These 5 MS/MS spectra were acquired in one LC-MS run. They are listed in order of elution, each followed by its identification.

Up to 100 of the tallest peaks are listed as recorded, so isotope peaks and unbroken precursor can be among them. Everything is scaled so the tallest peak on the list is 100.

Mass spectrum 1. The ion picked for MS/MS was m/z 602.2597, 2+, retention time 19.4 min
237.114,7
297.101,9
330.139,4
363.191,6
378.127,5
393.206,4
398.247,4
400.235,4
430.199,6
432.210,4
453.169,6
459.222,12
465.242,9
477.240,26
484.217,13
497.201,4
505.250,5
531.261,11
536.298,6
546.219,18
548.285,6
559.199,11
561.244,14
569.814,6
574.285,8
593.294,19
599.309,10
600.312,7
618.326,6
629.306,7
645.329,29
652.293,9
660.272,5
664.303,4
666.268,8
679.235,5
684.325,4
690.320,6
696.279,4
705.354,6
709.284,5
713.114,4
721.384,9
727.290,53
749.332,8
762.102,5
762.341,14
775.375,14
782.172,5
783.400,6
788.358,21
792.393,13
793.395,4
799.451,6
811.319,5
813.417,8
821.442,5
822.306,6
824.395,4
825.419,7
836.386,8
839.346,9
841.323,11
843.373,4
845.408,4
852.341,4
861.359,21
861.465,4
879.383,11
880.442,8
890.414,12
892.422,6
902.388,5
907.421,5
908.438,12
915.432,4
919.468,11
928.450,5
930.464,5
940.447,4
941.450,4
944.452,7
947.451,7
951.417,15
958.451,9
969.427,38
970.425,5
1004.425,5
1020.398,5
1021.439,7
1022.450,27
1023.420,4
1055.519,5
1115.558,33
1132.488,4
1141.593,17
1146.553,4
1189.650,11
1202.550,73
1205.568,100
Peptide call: AYKNPAFDDY (99%)
Modified residues: none
Cleavages seen: 9 of 9
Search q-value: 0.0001
Protein match: Leucine-rich repeat neuronal protein 4 (LRRN4, Q8WUT4)
Protein's organism: Homo sapiens
Annotation: 297.101 y2+, 363.191 b3+, 378.127 internal-FDD, 430.199 internal-NPAF, 459.222 b4-H2O+, 477.240 b4+, 546.219 internal-PAFDD, 559.199 y4+, 574.285 b5+, 645.329 b6+, 709.284 y6-H2O+, 727.290 y6+, 775.375 b7-NH3+, 792.393 b7+, 793.395 b7+ iso1, 841.323 y7+, 890.414 b8-NH3+, 907.421 b8+, 951.417 y8-H2O+, 969.427 y8+, 970.425 y8+ iso1, 1004.425 b9-H2O+, 1022.450 b9+, 1132.488 y9+

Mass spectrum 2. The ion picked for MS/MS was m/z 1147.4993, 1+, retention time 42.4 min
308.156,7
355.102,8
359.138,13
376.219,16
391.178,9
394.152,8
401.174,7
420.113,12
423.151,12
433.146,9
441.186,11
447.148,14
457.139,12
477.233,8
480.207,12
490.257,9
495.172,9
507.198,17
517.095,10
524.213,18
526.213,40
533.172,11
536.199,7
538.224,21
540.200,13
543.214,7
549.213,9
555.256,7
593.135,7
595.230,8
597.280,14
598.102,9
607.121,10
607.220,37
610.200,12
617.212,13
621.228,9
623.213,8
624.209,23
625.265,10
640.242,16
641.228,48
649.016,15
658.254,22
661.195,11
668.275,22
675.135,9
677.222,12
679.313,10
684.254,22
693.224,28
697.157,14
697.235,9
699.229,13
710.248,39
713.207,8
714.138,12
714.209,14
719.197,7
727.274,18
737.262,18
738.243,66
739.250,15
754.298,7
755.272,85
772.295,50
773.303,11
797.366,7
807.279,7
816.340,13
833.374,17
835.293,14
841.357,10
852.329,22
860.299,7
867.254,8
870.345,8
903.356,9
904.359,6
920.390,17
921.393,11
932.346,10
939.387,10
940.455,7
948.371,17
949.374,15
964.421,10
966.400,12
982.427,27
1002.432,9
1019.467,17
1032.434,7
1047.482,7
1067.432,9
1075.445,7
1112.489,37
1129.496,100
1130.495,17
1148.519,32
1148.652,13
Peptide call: QWNNDNPLF (99%)
Modified residues: none
Cleavages seen: 6 of 8
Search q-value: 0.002
Protein match: Integrin beta-2 (ITGB2, P05107)
Protein's organism: Homo sapiens
Annotation: 376.219 y3+, 490.257 y4+, 543.214 b4+, 640.242 b5-H2O+, 641.228 b5-NH3+, 658.254 b5+, 754.298 b6-H2O+, 755.272 b6-NH3+, 772.295 b6+, 773.303 b6+ iso1, 816.340 y7-NH3+, 833.374 y7+, 852.329 b7-NH3+, 964.421 b8-H2O+, 982.427 b8+, 1002.432 y8-NH3+, 1019.467 y8+, 1129.496 precursor-H2O+, 1130.495 precursor-H2O+ iso1

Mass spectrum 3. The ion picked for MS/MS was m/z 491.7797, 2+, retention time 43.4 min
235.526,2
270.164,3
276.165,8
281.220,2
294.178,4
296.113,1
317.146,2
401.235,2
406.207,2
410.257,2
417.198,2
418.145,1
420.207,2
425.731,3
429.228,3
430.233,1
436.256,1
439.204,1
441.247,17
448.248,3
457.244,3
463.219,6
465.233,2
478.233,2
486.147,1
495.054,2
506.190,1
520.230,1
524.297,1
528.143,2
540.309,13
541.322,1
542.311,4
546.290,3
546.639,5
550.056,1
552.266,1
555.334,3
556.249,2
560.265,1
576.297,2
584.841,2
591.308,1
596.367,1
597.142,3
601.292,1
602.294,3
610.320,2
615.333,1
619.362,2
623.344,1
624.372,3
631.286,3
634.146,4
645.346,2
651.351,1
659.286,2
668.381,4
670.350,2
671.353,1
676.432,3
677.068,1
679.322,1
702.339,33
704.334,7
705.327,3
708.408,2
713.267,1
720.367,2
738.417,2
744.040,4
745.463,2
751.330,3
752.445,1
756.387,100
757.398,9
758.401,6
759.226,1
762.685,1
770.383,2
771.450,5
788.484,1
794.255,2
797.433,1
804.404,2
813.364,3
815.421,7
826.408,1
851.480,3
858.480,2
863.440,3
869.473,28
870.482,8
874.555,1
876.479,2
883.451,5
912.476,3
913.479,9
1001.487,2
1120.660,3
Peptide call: IISEVFKF (99%)
Modified residues: none
Cleavages seen: 5 of 7
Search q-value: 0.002
Protein match: Protein mono-ADP-ribosyltransferase PARP14 (PARP14, Q460N5)
Protein's organism: Homo sapiens
Annotation: 276.165 y2-H2O+, 294.178 y2+, 429.228 internal-ISEV, 430.233 internal-ISEV iso1, 441.247 y3+, 463.219 internal-SEVF, 524.297 b5-H2O+, 540.309 y4+, 541.322 y4+ iso1, 542.311 b5+, 651.351 y5-H2O+, 756.387 y6+, 757.398 y6+ iso1, 758.401 y6+ iso2, 869.473 y7+, 870.482 y7+ iso1

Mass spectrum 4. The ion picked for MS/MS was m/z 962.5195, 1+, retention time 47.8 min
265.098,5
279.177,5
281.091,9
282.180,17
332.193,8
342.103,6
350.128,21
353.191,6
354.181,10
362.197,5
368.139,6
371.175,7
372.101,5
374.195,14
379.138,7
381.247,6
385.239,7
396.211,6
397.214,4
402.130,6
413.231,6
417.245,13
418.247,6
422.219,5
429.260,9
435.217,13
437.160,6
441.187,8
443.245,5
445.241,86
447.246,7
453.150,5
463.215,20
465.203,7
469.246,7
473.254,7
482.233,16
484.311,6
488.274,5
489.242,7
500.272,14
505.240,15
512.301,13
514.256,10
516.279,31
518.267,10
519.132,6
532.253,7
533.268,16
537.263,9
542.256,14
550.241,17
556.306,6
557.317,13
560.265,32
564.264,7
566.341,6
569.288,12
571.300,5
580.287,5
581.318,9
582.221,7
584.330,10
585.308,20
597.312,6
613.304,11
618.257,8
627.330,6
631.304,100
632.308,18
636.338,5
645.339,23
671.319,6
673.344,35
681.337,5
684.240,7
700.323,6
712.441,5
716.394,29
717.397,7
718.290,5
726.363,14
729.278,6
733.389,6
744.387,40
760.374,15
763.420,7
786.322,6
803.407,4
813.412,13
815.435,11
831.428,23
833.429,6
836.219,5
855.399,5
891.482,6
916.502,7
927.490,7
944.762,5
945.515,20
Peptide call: APIYADLSL (98%)
Modified residues: none
Cleavages seen: 7 of 8
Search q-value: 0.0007
Protein match: Thioredoxin-related transmembrane protein 2 (TMX2, Q9Y320)
Protein's organism: Homo sapiens
Annotation: 282.180 b3+, 350.128 internal-YAD, 417.245 a4+, 418.247 a4+ iso1, 445.241 b4+, 447.246 y4+, 463.215 internal-IYAD, 500.272 y5-H2O+, 516.279 b5+, 518.267 y5+, 560.265 internal-PIYAD, 613.304 b6-H2O+, 631.304 b6+, 632.308 b6+ iso1, 673.344 internal-PIYADL, 681.337 y6+, 716.394 a7+, 717.397 a7+ iso1, 726.363 b7-H2O+, 744.387 b7+, 813.412 b8-H2O+, 831.428 b8+, 891.482 y8+

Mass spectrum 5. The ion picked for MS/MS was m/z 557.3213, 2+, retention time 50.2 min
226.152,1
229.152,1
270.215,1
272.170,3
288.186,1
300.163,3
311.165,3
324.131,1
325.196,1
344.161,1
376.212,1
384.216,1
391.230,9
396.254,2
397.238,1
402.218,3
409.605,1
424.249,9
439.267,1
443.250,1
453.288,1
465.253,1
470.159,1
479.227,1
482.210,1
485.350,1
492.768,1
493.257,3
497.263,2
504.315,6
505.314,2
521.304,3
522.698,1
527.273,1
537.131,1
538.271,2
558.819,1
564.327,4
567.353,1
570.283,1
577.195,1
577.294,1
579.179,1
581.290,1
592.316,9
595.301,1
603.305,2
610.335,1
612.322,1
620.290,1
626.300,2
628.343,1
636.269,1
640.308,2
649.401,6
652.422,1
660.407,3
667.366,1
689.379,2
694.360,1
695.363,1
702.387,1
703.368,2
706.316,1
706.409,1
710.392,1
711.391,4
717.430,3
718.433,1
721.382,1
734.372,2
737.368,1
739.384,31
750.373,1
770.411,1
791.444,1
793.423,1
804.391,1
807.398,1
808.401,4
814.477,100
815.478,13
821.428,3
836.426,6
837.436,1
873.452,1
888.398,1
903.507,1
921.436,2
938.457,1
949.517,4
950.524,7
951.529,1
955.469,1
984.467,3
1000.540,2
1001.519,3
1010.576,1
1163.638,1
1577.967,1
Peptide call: IWPGGVLPKF (99%)
Modified residues: none
Cleavages seen: 6 of 9
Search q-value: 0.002
Protein match: Sorting nexin-19 (SNX19, Q92543)
Protein's organism: Homo sapiens
Annotation: 226.152 internal-PK, 272.170 a2+, 300.163 b2+, 311.165 internal-PGGV, 391.230 y3+, 424.249 internal-PGGVL, 493.257 b5-H2O+, 504.315 y4+, 505.314 y4+ iso1, 521.304 internal-PGGVLP, 592.316 b6-H2O+, 610.335 b6+, 660.407 y6+, 717.430 y7+, 718.433 y7+ iso1, 814.477 y8+, 815.478 y8+ iso1, 1000.540 y9+

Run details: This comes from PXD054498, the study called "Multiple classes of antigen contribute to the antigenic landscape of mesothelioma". Sample origin: Homo sapiens. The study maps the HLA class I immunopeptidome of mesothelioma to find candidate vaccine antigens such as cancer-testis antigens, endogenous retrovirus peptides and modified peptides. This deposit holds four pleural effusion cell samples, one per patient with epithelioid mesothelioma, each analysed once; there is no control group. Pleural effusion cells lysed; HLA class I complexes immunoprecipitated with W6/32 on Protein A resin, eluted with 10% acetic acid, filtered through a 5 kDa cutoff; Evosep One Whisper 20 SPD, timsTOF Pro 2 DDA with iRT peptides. Sample details: material: pleural effusion cells; clinical group: epithelioid malignant pleural mesothelioma; extract: HLA class I peptides (W6/32 immunoprecipitation). Protease digestion: not performed. Note that the instrument was Bruker Daltonics timsTOF series.